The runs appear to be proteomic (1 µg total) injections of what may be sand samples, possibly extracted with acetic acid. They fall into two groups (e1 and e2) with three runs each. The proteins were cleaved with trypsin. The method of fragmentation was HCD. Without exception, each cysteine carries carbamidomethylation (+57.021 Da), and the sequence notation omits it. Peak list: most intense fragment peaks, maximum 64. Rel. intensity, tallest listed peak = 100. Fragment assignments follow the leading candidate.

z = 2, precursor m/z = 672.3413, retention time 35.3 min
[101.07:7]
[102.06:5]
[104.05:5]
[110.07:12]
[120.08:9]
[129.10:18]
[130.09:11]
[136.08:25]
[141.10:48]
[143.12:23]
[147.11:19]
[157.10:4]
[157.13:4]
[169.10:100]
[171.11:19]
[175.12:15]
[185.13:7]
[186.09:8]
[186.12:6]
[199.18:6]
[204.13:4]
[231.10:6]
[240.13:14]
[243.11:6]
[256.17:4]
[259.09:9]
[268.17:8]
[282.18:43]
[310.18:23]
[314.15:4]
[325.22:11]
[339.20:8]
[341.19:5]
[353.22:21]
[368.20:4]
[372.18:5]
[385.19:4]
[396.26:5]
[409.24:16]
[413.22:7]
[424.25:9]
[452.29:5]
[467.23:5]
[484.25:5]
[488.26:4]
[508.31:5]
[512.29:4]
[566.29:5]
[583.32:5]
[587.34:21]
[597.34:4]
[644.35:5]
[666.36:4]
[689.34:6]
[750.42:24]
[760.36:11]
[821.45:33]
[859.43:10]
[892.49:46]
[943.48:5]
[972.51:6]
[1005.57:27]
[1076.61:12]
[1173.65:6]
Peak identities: y1 147.11, y2 204.13, y3 341.19, y4 488.26, y5 587.34, y6 644.35, y9 943.48, b2 171.11, y1-H2O 129.10, y1-NH3 130.09, y2-H2O 186.12, a2 143.12, imm(E) 102.06, imm(H) 110.07, imm(F) 120.08
ID: GLTENNAGVFHGK
Posterior probability: 98%
Alternative assignments: none
Elemental formula: C58H90N18O19
Mass error: +3.8 ppm
Backbone bonds with an ion: 8 of 12
Peptide ends: one end was not made by the enzyme